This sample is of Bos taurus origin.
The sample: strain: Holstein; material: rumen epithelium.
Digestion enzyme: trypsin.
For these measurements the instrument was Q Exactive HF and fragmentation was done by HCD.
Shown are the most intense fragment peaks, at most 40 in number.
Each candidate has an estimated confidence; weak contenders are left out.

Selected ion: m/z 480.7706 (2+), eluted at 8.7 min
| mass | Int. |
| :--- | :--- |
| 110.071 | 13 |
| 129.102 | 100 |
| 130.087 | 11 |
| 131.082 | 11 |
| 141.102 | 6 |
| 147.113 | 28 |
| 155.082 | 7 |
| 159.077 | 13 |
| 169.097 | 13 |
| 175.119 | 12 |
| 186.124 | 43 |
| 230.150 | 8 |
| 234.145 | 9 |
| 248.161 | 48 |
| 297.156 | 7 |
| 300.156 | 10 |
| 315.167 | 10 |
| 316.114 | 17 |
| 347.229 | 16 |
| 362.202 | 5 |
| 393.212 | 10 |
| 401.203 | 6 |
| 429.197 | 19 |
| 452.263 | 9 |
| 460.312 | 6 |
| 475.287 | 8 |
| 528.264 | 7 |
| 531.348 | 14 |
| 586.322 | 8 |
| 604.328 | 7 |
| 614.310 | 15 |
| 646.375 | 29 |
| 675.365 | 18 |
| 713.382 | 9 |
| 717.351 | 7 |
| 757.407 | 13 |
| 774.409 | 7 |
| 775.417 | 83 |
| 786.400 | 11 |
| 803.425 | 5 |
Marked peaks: y1 +K 147.11 | y2 +T 248.16 | y3 +V 347.23 | y4 +L 460.31 | y5 +A 531.35 | y6 +D 646.38 | y7 +E 775.42 | y8^2 +K 452.26 | b2 +GK 186.12 | b3 +E 315.17 | b6 +DAL 614.31 | b7 +V 713.38 | y1-H2O 129.10 | y1-NH3 130.09 | y2-H2O 230.15 | y7-H2O 757.41 | b2-NH3 169.10 | b3-H2O 297.16 | a6 586.32 | int(DAL) 300.16 | int(EDA) 316.11 | int(EDAL) 429.20
Top candidate: GKEDALVTK (very strong)
Modifications: none
Monoisotopic mass: 959.5288 Da
Mass error: -2.2 ppm
Backbone bonds with an ion: 8 of 8
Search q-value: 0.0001
Protein match: FBL protein (FBL, A6QLX2)
Protein positions: 134-142
Measured neutral mass: 959.527 Da
Residues the ladder does not order: none
Probable second peptide in the scan: SAQAELQSK/2 at m/z 481.25, with b2 159.08 | y2 234.15 | y3 362.20 | y4 475.29 | y5 604.33 | y6 675.37 | y7 803.43